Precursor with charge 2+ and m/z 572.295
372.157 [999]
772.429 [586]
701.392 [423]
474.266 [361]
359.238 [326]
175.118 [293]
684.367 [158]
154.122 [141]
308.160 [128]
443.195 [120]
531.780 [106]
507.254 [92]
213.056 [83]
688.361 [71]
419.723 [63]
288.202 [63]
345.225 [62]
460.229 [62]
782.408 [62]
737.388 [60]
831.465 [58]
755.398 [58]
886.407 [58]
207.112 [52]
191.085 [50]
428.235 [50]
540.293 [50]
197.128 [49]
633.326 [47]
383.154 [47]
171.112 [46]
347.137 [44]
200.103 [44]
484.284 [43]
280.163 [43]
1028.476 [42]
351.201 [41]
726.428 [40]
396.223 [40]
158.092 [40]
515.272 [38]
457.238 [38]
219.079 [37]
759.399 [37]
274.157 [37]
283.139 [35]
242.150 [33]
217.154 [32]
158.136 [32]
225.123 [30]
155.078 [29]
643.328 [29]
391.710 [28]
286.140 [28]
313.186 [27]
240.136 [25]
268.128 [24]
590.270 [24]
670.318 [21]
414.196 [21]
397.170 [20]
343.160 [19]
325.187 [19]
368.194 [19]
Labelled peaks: 175.118 y1; 288.202 y2; 359.238 y3; 474.266 y4; 701.392 y6; 351.201 y6^2; 772.429 y7; 225.123 b2; 372.157 b3; 443.195 b4; 670.318 b6; 158.092 y1-NH3; 457.238 y4-NH3; 684.367 y6-NH3; 755.398 y7-NH3; 207.112 b2-H2O; 308.160 b3-CH4SO; 507.254 b5-CH4SO; 197.128 a2; 540.293 prec-CH4SO^2; 191.085 int. M(ox)A-CO; 200.103 int. AQ; 219.079 int. M(ox)A; 286.140 int. VDA; 343.160 int. QVD; 347.137 int. M(ox)AQ; 414.196 int. AQVD
Ranked matches:
1) (pyro)-QLM(ox)AQVDAIR [firm, 99%]
Modifications: cyclisation to pyroglutamate on the N-terminus and oxidation on M3; Calculated mass: 1142.5754 Da; Intensity explained: 71%; Bond coverage: 7 of 9; From protein: Cilia- and flagella-associated protein 53 (CFAP53, A8IRJ7); Residues whose order the peaks leave open: Q1-L2, Q5-V6

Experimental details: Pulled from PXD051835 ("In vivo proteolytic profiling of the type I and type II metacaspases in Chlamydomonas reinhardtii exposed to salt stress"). Sampled organism(s): Chlamydomonas reinhardtii. The digestion used trypsin. Instrument = Q Exactive HF.